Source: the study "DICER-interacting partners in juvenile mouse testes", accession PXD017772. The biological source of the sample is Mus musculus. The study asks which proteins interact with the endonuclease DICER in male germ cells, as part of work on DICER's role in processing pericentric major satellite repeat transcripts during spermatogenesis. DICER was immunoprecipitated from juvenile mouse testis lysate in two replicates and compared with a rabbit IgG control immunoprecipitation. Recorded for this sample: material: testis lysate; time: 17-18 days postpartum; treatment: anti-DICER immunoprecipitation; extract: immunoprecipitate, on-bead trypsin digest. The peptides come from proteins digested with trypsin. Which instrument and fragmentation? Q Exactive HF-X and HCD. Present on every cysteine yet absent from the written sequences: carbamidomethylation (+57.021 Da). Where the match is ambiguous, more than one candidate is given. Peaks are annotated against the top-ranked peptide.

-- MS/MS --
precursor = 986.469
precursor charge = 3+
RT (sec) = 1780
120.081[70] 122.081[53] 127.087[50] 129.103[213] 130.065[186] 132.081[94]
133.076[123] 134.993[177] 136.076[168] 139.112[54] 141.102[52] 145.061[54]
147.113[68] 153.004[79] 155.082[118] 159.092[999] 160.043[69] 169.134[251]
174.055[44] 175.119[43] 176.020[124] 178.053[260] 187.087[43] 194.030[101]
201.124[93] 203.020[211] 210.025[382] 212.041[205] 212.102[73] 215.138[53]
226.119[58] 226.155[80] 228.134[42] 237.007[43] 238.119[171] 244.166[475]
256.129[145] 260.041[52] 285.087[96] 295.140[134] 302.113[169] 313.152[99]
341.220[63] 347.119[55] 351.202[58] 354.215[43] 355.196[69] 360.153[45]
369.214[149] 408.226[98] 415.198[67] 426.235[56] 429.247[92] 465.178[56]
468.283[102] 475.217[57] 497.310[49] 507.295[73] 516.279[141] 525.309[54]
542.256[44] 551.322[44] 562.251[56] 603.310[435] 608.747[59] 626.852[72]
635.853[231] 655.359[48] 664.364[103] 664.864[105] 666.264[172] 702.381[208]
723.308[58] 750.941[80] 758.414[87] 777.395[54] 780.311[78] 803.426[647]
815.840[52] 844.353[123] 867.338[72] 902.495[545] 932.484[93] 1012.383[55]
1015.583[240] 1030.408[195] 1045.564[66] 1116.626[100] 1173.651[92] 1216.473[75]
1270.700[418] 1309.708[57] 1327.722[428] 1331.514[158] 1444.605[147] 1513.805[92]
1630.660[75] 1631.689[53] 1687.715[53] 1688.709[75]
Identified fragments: none made
Candidate: no reliable match
Observed mass: 2956.385 Da